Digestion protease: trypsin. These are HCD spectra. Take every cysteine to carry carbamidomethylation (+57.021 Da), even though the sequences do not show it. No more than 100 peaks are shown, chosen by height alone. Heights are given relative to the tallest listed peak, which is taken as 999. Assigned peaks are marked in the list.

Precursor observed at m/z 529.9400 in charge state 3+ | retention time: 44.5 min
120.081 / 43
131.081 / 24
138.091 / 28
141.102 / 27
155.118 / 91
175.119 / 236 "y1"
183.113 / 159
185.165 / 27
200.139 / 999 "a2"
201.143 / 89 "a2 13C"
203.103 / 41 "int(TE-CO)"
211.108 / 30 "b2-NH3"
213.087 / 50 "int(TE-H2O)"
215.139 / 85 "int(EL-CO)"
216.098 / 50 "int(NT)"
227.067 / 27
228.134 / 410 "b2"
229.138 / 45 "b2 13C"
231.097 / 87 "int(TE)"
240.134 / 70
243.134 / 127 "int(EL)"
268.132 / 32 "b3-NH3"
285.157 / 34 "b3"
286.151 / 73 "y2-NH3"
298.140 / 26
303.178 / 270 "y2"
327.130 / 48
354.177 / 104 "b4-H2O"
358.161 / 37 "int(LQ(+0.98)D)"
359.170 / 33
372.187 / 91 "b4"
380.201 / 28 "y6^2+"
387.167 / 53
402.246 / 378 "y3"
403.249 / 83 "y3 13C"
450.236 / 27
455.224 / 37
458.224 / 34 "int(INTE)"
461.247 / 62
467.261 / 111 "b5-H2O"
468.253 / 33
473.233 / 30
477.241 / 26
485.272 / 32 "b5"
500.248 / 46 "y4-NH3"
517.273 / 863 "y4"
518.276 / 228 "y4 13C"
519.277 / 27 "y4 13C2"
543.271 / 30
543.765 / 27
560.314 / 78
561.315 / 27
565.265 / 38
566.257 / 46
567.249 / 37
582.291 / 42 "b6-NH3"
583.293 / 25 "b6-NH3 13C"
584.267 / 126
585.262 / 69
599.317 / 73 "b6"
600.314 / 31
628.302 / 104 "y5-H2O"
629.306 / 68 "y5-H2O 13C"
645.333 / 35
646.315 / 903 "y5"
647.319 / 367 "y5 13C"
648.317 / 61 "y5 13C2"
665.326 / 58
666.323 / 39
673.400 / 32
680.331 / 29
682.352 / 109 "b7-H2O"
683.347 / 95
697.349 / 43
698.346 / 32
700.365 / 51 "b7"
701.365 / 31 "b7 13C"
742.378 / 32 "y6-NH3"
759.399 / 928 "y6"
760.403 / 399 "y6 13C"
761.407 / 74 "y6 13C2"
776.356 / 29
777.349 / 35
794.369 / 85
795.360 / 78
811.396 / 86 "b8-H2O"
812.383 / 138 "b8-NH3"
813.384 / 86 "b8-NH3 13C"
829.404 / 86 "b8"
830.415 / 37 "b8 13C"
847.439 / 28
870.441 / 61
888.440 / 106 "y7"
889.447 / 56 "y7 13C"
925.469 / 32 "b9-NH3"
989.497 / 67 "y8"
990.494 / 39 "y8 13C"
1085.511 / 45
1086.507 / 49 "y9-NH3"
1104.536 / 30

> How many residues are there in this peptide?
It contains 14 residues.

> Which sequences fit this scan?
NLGSINTELQ(+0.98)DVQR (confidence 0.90)

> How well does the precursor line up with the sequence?
The error is +5.1 ppm, given a calculated m/z of 529.9373.

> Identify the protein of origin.
Vesicle-trafficking protein SEC22b (SEC22B, O75396), residues 134 to 147.

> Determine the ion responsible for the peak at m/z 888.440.
m/z 888.440 is y7: the last 7 residues (ELQDVQR), charge 1+.

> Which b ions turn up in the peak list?
b2, b3, b4, b5, b6, b7 and b8.